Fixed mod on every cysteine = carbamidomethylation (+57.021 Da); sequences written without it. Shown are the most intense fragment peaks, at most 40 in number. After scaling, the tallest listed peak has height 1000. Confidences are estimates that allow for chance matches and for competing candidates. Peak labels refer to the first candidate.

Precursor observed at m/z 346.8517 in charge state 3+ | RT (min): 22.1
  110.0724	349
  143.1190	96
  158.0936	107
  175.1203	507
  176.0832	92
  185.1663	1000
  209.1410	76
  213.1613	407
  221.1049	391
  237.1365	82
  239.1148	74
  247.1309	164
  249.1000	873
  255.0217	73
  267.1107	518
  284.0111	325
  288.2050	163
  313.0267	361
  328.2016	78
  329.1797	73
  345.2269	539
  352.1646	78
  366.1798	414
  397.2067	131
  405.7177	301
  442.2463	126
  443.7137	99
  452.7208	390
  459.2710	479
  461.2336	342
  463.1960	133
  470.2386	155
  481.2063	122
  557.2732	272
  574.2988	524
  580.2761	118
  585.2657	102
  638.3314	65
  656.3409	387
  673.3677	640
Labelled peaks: 175.1203 y1 +R, 288.2050 y2 +I, 345.2269 y3 +G, 459.2710 y4 +N, 574.2988 y5 +D, 673.3677 y6 +V, 405.7177 y7++ +H, 470.2386 y8++ +E, 366.1798 b3 +VEH, 580.2761 b5 +VD, 158.0936 y1-NH3, 328.2016 y3-NH3, 442.2463 y4-NH3, 557.2732 y5-NH3, 656.3409 y6-NH3, 397.2067 y7-NH3++, 461.2336 y8-H2O++, 209.1410 int HV-CO, 237.1365 int HV, 239.1148 int EH-CO, 249.1000 int EH-H2O, 267.1107 int EH, 352.1646 int HVD, 481.2063 int EHVD, 110.0724 H immonium
Likeliest peptide: VEHVDNGIR
Estimated probability: 0.99
Modified residues: none
Calculated mass: 1037.5254 Da
Protein match: tRNA wybutosine-synthesizing protein 2 homolog (TRMT12, Q53H54)
Location: 199-207
Residues the ladder does not order: none

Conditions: Species: Homo sapiens. Fragmentation was carried out by HCD.